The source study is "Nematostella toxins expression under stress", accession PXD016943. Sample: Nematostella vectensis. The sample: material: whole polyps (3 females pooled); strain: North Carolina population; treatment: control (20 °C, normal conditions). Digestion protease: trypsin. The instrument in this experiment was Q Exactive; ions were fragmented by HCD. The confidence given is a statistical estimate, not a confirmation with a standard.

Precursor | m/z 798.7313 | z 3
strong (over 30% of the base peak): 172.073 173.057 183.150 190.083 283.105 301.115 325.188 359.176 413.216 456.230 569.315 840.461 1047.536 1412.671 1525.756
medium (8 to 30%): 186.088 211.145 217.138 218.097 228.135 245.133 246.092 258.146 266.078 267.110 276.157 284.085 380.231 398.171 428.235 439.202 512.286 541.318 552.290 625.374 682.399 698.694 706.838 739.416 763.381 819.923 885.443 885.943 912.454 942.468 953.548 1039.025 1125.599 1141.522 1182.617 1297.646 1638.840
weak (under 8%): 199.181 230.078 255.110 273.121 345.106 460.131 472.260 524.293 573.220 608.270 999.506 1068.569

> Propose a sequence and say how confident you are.
DGQPLNMILDDGGDLTNLVHEK
Est. probability: 99%

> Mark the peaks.
173.057,b2
413.216,y3
325.188,internal-PLN
456.230,internal-PLNM
301.115,b3
1525.756,y14
1047.536,y19^2+
1412.671,y13
183.150,internal-PL-CO
569.315,internal-PLNMI
840.461,y7
359.176,internal-LNM
283.105,b3-H2O
1182.617,y11
512.286,y4
211.145,internal-PL
246.092,internal-NM
1297.646,y12
763.381,y14^2+
739.416,y6
186.088,internal-GQ
953.548,y8
1638.840,y15
276.157,y2
682.399,internal-PLNMIL
267.110,internal-HE
942.468,y17^2+
258.146,y2-H2O
625.374,y5
819.923,y15^2+
1125.599,y10
1039.025,y19-NH3^2+
217.138,internal-MI-CO
885.943,y16^2+ M+1
218.097,internal-NM-CO
228.135,internal-LN
698.694,y19^3+
706.838,y13^2+
245.133,internal-MI
398.171,b4
885.443,y16^2+
472.260,internal-LNMI
608.270,b6-NH3
345.106,internal-DDGG
1068.569,y9
273.121,a3
230.078,internal-DGG